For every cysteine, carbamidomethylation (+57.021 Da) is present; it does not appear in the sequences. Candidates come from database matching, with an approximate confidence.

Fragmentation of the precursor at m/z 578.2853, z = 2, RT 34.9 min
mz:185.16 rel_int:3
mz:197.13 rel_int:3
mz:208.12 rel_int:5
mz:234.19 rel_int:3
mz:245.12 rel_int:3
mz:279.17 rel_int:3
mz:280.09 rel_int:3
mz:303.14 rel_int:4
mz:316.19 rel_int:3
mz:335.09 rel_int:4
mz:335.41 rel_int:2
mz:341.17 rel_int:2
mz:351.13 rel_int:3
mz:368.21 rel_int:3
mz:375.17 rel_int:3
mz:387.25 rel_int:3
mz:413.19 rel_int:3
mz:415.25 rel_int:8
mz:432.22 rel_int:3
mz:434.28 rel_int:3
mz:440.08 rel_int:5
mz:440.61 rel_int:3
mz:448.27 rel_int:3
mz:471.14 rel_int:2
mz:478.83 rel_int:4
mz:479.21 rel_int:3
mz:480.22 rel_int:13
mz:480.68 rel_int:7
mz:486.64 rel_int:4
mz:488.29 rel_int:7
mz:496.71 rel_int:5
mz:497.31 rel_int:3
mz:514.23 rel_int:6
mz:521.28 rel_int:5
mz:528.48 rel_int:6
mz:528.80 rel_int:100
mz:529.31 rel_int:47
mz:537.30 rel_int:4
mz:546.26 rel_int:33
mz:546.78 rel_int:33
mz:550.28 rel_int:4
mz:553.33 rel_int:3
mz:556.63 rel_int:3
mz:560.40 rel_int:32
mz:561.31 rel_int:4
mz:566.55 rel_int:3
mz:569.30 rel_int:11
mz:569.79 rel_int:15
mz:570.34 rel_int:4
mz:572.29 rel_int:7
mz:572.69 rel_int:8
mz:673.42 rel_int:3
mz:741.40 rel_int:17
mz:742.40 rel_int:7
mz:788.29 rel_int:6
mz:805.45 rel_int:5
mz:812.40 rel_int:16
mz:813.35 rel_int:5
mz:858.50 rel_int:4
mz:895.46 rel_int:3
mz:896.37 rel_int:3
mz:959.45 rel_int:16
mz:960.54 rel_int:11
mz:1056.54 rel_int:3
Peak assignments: 234.19 y2 +SK | 335.09 y3 +T | 434.28 y4 +V | 521.28 y5 +S | 741.40 y7 +YG | 812.40 y8 +A | 959.45 y9 +M(+15.99) | 480.22 y9++ | 1056.54 y10 +P | 528.80 y10++ | 197.13 b2 +VP | 415.25 b4 +M(+15.99)A | 316.19 a3 | 387.25 a4 | 550.28 a5 | 569.30 parent-H2O++ | 742.40 y7 13C | 813.35 y8 13C | 960.54 y9 13C
Leading candidate: VPM(+15.99)AYGSVTSK
Chance of being right: 99%
Mods: oxidation on M3 | Monoisotopic mass: 1154.5642 Da | Cleavages seen: 8 of 10 | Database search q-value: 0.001 | Observed mass: 1154.556 Da | Residues the ladder does not order: Y5-G6, S10-K11

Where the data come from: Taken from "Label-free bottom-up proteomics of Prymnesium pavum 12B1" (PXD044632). The sample material stems from Prymnesium parvum. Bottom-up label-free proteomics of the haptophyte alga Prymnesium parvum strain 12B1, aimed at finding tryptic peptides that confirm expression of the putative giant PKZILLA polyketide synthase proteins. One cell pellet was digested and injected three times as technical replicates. Sample details: strain: 12B1; material: lyophilized cell pellet; extract: tryptic peptides (urea/SDS lysate). The digest was prepared with trypsin. MS2 spectra: CID, acquired on Orbitrap Fusion. The fragment scans are low resolution (about ±0.5 m/z).